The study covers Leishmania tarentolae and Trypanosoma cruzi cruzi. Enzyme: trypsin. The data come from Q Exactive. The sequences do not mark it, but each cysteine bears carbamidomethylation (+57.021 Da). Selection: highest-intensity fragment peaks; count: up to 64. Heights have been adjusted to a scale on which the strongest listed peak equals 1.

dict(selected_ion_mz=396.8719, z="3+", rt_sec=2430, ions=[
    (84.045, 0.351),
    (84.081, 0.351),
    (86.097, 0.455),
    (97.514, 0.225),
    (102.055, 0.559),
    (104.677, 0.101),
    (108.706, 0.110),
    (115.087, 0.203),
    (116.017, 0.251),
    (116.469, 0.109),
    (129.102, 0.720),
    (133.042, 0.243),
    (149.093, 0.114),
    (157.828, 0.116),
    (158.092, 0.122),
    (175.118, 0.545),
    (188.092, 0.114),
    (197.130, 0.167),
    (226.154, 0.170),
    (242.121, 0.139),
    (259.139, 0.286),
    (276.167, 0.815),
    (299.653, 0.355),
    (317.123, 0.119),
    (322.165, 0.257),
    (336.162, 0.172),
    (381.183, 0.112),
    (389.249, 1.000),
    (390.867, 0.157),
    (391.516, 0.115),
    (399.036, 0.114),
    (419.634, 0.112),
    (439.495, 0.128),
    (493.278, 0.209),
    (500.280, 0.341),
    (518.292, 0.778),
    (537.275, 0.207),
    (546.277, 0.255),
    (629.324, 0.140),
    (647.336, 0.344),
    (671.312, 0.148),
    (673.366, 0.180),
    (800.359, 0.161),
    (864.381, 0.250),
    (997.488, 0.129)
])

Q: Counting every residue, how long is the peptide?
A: Residue count: 10.

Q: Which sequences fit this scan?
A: PKVGCEEITR
Match confidence: 0.99

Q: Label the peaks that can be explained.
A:
mz,ion
389.249,y3
276.167,y2
518.292,y4
102.055,imm E
175.118,y1
86.097,imm L/I
84.081,imm K-NH3
84.045,imm E-H2O
647.336,y5
500.280,y4-H2O
259.139,y2-NH3
546.277,y9^2+
864.381,y7
133.042,imm C(cam)
537.275,y9-H2O^2+
336.162,b6^2+
226.154,b2
800.359,b7
390.867,p-H2O^3+
671.312,b6
629.324,y5-H2O
158.092,y1-NH3

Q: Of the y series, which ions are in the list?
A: y1, y2, y3, y4, y5, y7 and y9.

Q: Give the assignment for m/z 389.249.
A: Ion: y3. m/z: 389.249. Corresponds to the last 3 residues (ITR), charge 1+.